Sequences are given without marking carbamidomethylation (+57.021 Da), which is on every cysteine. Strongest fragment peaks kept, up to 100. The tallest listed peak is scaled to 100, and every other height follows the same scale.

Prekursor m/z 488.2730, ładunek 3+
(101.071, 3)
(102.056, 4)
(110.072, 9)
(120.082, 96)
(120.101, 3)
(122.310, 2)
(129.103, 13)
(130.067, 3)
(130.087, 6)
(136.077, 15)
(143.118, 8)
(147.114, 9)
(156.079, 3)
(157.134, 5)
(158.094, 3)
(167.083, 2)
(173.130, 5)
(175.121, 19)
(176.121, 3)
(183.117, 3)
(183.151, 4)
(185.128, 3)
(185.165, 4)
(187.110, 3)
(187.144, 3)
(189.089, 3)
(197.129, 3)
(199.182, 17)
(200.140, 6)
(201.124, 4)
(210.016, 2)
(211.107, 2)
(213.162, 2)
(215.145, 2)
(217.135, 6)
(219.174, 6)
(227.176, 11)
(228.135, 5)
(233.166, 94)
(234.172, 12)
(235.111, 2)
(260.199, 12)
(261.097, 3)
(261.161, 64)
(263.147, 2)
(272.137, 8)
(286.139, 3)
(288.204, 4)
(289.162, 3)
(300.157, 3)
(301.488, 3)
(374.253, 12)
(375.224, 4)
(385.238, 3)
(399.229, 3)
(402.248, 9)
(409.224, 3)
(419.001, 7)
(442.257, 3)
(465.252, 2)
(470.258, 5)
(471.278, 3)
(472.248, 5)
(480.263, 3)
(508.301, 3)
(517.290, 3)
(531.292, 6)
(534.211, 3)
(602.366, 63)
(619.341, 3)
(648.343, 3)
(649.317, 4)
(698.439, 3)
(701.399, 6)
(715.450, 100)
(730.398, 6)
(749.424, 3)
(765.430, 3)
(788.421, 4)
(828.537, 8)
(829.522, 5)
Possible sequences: {"LADVLYSGLENIR": "90%"}
Modifications: none
Elemental formula: C65H107N17O21
Mass error: +9.8 ppm
Share of listed intensity explained: 10%
Bonds covered: 8 of 12
Protein match: Laminin subunit alpha-1 (LAMA1, P25391)
Observed mass: 1461.797 Da
Residues whose order the peaks leave open: L1-A2, L5-S7, G8-L9
Ions assigned: {"102.056": "immonium E", "136.077": "immonium Y", "157.134": "a_2", "158.094": "y_1-NH3", "175.121": "y_1", "185.128": "b_2", "288.204": "y_2", "300.157": "b_3", "399.229": "b_4", "402.248": "y_3", "531.292": "y_4", "701.399": "y_6"}

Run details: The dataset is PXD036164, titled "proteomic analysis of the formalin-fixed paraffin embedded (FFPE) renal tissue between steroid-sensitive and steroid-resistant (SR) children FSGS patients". The sample material stems from Homo sapiens. Sample conditions: material: kidney biopsy, formalin-fixed paraffin-embedded; clinical group: focal segmental glomerulosclerosis (children). Enzyme used for proteolysis: trypsin. Which instrument and fragmentation? Q Exactive HF and HCD.